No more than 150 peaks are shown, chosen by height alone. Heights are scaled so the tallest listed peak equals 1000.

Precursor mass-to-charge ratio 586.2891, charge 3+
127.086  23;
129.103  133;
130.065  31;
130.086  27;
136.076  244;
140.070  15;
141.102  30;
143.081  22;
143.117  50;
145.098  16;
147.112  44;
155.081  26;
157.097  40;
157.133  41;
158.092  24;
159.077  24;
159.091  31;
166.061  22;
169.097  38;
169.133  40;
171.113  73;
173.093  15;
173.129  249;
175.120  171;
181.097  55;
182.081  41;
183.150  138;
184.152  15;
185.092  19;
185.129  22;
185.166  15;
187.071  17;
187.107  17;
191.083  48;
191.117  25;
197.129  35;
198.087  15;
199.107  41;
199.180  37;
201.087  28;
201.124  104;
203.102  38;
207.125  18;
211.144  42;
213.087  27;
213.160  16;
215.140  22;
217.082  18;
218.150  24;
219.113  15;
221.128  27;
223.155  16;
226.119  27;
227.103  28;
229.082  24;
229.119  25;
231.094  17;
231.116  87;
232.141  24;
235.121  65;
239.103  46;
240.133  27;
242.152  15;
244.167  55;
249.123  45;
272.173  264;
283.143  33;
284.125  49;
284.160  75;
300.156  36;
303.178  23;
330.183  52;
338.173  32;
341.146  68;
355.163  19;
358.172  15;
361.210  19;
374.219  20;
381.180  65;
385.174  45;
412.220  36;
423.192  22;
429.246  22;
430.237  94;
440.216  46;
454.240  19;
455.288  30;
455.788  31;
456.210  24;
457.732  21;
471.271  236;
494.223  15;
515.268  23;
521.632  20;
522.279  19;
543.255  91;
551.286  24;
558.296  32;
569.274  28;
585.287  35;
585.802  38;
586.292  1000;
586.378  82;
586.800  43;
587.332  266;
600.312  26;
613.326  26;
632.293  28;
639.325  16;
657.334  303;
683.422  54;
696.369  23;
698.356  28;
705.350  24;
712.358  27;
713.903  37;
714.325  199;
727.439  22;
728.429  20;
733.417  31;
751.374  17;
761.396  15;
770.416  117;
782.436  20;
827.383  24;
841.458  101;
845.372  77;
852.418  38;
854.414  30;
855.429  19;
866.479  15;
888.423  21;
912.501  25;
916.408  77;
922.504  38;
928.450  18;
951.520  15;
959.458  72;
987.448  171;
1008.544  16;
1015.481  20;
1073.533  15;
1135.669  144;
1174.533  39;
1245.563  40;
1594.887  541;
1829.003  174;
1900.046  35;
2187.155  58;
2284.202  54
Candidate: RAGGGWEMAAIGEPAAGR
Est. probability: 99%
Molecular formula: C74H117N25O23S
Monoisotopic mass: 1755.8475 Da
Matched intensity: 33%
Cleavages seen: 11 of 17
Source protein: Stress response protein SCP2 (yceC1, A0ABY3YVC0)
Measured neutral mass: 1755.845 Da
Order not fixed by the main ion series: R1-E7
Peaks accounted for: y1-NH3 at 158.092, imm. W at 159.091, y1 at 175.120, y2 at 232.141, int. PAA at 240.133, int. AIG at 242.152, int. GEP at 284.125, int. IGE at 300.156, y3 at 303.178, int. GEPA at 355.163, y4 at 374.219, b8++ at 423.192, y5-NH3 at 454.240, y5 at 471.271, b10++ at 494.223, parent+++ at 586.292, y6 at 600.312, y7-H2O at 639.325, y7 at 657.334, b7 at 714.325, y8 at 770.416, y9 at 841.458, b8 at 845.372, y10 at 912.501, b9 at 916.408, a10 at 959.458, b10 at 987.448

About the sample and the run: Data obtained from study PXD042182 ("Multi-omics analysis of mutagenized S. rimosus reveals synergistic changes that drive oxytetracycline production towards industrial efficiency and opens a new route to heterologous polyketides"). This sample is of Streptomyces rimosus subsp. rimosus origin. The proteins underwent trypsin digestion. Instrument of acquisition: Q Exactive HF. Fragment peaks have been charge-reduced to 1+ wherever their charge could be determined.